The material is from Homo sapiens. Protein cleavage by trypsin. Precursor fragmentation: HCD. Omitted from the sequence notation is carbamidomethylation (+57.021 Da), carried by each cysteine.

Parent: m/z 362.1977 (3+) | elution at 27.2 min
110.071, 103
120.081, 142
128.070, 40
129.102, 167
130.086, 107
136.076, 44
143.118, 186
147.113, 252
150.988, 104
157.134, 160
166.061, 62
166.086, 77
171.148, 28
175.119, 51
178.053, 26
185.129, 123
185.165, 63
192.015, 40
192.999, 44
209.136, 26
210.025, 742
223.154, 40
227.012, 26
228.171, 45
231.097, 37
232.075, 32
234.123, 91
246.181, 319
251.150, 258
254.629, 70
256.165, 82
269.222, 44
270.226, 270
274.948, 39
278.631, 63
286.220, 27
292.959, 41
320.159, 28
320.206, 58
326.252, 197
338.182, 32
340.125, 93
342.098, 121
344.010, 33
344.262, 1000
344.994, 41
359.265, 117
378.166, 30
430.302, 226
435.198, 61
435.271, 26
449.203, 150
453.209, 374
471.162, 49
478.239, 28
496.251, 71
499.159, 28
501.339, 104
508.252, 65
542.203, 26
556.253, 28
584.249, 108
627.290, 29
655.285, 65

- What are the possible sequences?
  IHSDMAAIVK
Probability correct: 99%

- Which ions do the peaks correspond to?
  147.113 (y1 +K); 246.181 (y2 +V); 359.265 (y3 +I); 430.302 (y4 +A); 501.339 (y5 +A); 251.150 (b2 +IH); 338.182 (b3 +S); 453.209 (b4 +D); 584.249 (b5 +M); 655.285 (b6 +A); 129.102 (y1-H2O); 130.086 (y1-NH3); 228.171 (y2-H2O); 435.198 (b4-H2O); 223.154 (a2); 556.253 (a5); 627.290 (a6); 256.165 (internal AAI); 340.125 (internal HSD); 471.162 (internal HSDM); 110.071 (imm. H)